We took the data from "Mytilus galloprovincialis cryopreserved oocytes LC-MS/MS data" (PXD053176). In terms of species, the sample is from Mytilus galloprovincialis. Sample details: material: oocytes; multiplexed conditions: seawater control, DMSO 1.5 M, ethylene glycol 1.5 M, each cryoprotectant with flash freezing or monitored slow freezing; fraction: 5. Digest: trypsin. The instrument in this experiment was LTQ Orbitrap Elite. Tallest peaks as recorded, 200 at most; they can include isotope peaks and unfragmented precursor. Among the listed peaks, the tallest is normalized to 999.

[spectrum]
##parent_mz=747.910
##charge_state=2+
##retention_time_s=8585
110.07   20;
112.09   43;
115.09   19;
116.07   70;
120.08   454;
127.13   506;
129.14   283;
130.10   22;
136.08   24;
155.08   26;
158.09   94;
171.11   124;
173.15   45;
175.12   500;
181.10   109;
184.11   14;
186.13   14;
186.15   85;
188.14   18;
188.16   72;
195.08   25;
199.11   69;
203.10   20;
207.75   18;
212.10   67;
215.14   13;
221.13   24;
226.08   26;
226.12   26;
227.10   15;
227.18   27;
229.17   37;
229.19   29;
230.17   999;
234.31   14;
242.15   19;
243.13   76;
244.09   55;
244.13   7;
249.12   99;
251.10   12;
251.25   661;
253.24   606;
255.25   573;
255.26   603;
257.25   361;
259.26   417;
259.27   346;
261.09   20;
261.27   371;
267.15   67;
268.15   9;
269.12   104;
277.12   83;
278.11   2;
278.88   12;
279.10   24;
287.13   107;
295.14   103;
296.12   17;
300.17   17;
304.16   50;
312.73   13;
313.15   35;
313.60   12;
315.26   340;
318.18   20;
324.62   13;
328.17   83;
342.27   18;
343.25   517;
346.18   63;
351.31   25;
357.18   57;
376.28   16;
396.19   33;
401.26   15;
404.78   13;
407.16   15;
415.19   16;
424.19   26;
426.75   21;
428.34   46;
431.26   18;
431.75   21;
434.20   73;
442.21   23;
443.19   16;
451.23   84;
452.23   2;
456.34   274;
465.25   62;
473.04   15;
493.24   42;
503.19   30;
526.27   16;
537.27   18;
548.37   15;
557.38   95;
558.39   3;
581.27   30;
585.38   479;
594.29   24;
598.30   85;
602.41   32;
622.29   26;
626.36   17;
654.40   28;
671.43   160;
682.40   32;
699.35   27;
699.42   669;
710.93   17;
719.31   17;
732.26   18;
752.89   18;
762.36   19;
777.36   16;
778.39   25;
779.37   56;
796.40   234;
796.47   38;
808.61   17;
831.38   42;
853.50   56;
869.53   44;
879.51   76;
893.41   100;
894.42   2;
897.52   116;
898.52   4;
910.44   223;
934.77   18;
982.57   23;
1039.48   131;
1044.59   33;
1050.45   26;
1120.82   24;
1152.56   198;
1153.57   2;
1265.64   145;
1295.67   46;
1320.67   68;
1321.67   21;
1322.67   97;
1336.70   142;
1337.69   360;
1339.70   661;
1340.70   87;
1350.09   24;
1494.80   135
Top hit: [+229.1629]-LLENPTFFER (99%)
Chemical formula: C67[13C]4H108N15[15N]O19 | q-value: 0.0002 | Measured neutral mass: 1493.805 Da | Order taken from the database: none
Identified fragments: 230.17 -> intact tag; 699.42 -> b(4); 343.25 -> b(1); 127.13 -> tag reporter; 175.12 -> y(1); 585.38 -> b(3); 120.08 -> imm F; 315.26 -> a(1); 129.14 -> tag reporter; 456.34 -> b(2); 796.40 -> y(6); 910.44 -> y(7); 1152.56 -> y(9); 671.43 -> a(4); 1494.80 -> precursor; 1039.48 -> y(8); 897.52 -> b(6); 287.13 -> y(2)-NH3; 295.14 -> internal NPT-H2O; 893.41 -> y(7)-NH3; 557.38 -> a(3); 158.09 -> y(1)-NH3; 598.30 -> y(4); 451.23 -> y(3); 328.17 -> internal PTF-H2O; 879.51 -> b(6)-H2O; 434.20 -> y(3)-NH3; 346.18 -> internal PTF; 357.18 -> internal LEN; 779.37 -> y(6)-NH3; 304.16 -> y(2); 428.34 -> a(2); 869.53 -> a(6); 112.09 -> imm R-NH3; 493.24 -> internal PTFF; 796.47 -> b(5); 313.15 -> internal NPT; 1044.59 -> b(7); 396.19 -> internal TFF; 682.40 -> b(4)-NH3; 581.27 -> y(4)-NH3; 699.35 -> y(5); 424.19 -> internal FFE; 622.29 -> internal PTFFE; 778.39 -> y(6)-H2O; 898.52 -> b(6) isotope; 558.39 -> a(3) isotope; 452.23 -> y(3) isotope; 894.42 -> y(7)-NH3 isotope; 1153.57 -> y(9) isotope